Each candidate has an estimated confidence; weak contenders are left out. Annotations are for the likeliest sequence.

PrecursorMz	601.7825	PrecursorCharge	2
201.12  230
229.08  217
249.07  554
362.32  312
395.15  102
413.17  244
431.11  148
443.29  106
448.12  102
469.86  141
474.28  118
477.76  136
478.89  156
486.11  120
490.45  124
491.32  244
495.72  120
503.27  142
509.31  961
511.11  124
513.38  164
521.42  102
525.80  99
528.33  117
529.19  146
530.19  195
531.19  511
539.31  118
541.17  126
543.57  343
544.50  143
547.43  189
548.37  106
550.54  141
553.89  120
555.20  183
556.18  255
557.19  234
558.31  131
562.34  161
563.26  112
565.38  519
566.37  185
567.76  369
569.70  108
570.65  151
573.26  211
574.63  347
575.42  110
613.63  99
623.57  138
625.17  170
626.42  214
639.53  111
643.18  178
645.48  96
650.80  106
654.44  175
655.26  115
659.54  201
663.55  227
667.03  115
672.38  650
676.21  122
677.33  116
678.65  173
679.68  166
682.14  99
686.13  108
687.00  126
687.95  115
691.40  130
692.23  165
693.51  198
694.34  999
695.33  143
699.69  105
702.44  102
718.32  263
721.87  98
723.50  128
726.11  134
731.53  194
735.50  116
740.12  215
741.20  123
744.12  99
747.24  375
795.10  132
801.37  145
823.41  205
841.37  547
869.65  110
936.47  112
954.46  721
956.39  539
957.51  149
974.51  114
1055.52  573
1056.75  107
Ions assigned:
y2	249.07
y3	362.32
y4	509.31
y5	672.38
y8	974.51
b2	229.08
b5	531.19
b6	694.34
b7	841.37
b8	954.46
b9	1055.52
b7-H2O	823.41
b8-H2O	936.47
a2	201.12
b6 M+1	695.33
Matches:
* DLSSQYFLTE: 99%
Modifications: none; Precursor mass error: +0.1 ppm; Share of listed intensity explained: 33%; Bond coverage: 6 of 9; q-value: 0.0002; From protein: Ubiquitin-activating enzyme E1 1 (ptr3, O94609); Protein positions: 76-85; Observed mass: 1201.550 Da; Residues whose order the peaks leave open: D1-L2, S3-Q5

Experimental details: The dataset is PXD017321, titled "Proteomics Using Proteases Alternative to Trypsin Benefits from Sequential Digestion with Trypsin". organism=Schizosaccharomyces pombe OY26. Experimental condition: strain: oy26; material: whole cell lysate; extract: in-gel digest with AspN. Digestion protease: Asp-N. Mass spectrometer LTQ Orbitrap Elite, fragmentation CID. Expect fragment mass errors of up to 0.5 m/z.